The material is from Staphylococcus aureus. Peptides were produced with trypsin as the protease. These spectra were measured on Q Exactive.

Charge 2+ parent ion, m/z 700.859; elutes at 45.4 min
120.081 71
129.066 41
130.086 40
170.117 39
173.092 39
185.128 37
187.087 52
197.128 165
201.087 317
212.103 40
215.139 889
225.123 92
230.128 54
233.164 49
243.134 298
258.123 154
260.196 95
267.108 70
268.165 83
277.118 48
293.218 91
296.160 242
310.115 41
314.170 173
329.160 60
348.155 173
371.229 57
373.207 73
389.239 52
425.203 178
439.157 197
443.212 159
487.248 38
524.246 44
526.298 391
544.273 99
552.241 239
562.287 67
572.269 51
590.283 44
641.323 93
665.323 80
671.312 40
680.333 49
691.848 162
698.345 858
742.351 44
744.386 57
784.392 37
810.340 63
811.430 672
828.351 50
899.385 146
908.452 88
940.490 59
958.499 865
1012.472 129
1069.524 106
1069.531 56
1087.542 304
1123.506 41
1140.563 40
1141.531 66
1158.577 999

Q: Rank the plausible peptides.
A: EIAEFIGDHEIK - confident

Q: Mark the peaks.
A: 120.081 (immonium F) | 130.086 (y1-17) | 173.092 (int AE-28) | 185.128 (int IA) | 201.087 (int AE) | 215.139 (a2) | 225.123 (b2-18) | 243.134 (b2) | 260.196 (y2) | 267.108 (int HE) | 277.118 (int EF) | 296.160 (b3-18) | 310.115 (int GDH) | 314.170 (b3) | 348.155 (int AEF) | 371.229 (y3-18) | 389.239 (y3) | 425.203 (b4-18) | 439.157 (int GDHE) | 443.212 (b4) | 526.298 (y4) | 544.273 (y9^2) | 562.287 (a5) | 572.269 (b5-18) | 590.283 (b5) | 641.323 (y5) | 680.333 (y6-18) | 691.848 (prec-18^2) | 698.345 (y6) | 811.430 (y7) | 940.490 (y8-18) | 958.499 (y8) | 1012.472 (b9) | 1069.531 (y9-18) | 1087.542 (y9) | 1123.506 (b10-18) | 1140.563 (y10-18) | 1158.577 (y10)

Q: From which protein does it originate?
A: DegV domain-containing protein SAV1425 (SAV1425, P67370), residues 214 to 225.

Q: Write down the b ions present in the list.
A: b2, b3, b4, b5 and b9.